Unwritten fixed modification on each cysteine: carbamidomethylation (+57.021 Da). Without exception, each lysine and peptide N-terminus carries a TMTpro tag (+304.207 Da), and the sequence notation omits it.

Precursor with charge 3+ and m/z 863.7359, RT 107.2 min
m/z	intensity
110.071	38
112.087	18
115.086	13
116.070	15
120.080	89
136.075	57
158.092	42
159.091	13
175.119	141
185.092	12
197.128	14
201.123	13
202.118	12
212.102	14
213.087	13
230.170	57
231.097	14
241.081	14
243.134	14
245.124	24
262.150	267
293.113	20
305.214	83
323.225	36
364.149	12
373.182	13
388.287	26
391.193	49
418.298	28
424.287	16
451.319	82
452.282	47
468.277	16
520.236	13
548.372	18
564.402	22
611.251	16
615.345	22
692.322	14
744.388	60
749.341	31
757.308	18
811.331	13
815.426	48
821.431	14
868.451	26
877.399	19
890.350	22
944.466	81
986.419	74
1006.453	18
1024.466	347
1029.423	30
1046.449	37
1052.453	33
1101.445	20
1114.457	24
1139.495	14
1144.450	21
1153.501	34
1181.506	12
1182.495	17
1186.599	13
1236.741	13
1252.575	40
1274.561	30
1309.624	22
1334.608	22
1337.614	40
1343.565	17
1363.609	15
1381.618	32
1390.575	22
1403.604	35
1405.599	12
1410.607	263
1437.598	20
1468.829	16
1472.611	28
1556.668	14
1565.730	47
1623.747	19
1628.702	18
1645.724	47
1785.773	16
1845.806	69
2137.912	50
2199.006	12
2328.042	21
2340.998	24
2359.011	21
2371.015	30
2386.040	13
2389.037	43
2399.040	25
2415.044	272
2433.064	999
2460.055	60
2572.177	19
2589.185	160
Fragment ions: imm(R-NH3) = 112.087; imm(F) = 120.080; imm(Y) = 136.075; y1-NH3 = 158.092; y1 = 175.119; internal TE-H2O = 213.087; internal TE = 231.097; internal EL = 243.134; y2-NH3 = 245.124; y2 = 262.150; internal YE = 293.113; whole tag = 305.214; internal YEA = 364.149; y3-H2O = 373.182; y3 = 391.193; a1 = 424.287; b1 = 452.282; y4 = 520.236; b2 = 615.345; y6 = 692.322; b3 = 744.388; y7 = 749.341; b4 = 815.426; y8 = 877.399; b5 = 944.466; y9-H2O = 1006.453; y9 = 1024.466; y10 = 1139.495; b7 = 1186.599; y11 = 1252.575; a8 = 1309.624; b8 = 1337.614; y12 = 1403.604; b10 = 1565.730; y14-NH3 = 1628.702; y14 = 1645.724; y16 = 1845.806; y18 = 2137.912; b16 = 2199.006; b17 = 2328.042; precursor = 2589.185
Assignment: FYEAELEELDFQGATEESR, carrying a sodium ion in place of a proton (+21.982 Da) at an undetermined site, 90%
Precursor neutral mass: 2588.186 Da

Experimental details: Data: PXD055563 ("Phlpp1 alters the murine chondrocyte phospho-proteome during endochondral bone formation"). Sample origin: Mus musculus. Sample details: material: chondrocytes; extract: total protein (unenriched); fraction: 01. Cleaved with trypsin. The data come from Orbitrap Fusion Lumos.